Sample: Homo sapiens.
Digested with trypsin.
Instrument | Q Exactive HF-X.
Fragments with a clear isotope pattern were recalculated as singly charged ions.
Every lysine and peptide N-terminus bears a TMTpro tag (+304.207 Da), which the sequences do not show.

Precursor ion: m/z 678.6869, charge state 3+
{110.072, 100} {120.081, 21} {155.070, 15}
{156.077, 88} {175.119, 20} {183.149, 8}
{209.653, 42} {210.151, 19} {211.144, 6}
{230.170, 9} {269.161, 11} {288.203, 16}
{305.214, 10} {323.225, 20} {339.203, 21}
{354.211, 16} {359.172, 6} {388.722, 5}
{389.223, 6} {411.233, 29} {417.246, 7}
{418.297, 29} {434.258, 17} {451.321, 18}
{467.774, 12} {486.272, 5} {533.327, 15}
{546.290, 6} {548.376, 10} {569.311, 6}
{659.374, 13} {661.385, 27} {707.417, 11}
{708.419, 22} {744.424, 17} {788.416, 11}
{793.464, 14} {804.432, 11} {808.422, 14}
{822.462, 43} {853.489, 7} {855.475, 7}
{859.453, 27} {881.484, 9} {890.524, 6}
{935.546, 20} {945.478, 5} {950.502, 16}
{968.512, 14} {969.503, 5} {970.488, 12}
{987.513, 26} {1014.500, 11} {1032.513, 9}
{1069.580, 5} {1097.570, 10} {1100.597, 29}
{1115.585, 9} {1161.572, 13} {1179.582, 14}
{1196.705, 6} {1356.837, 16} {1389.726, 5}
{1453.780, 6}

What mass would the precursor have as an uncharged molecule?
(m/z − 1.00728) × 3 = 2033.039 Da.

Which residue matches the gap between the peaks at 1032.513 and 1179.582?
The residue mass of phenylalanine (F) is 147.068, which matches the gap of 147.069.

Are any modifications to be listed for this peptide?
Yes. To be listed: oxidation on M4.

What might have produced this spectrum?
EVQM[Oxidation]HSFPLQFTLH
Conf.: 99%

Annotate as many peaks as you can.
110.072 = imm. H, 120.081 = imm. F, 156.077 = y1+, 269.161 = y2+, 305.214 = cleaved tag, 339.203 = internal PLQ, 434.258 = b1+, 486.272 = internal FPLQ, 533.327 = b2+, 661.385 = b3+, 744.424 = b4-CH4SO+, 808.422 = b4+, 855.475 = y7+, 881.484 = b5-CH4SO+, 945.478 = b5+, 968.512 = b6-CH4SO+, 1014.500 = b6-H2O+, 1032.513 = b6+, 1115.585 = b7-CH4SO+, 1161.572 = b7-H2O+, 1179.582 = b7+, 1389.726 = b9+, 1453.780 = b10-CH4SO+

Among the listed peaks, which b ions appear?
b1, b2, b3, b4, b5, b6, b7 and b9.

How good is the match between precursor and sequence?
That is an error of +1.2 ppm, since the calculated m/z is 678.6861.

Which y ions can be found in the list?
y1, y2 and y7.

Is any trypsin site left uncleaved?
The peptide contains none.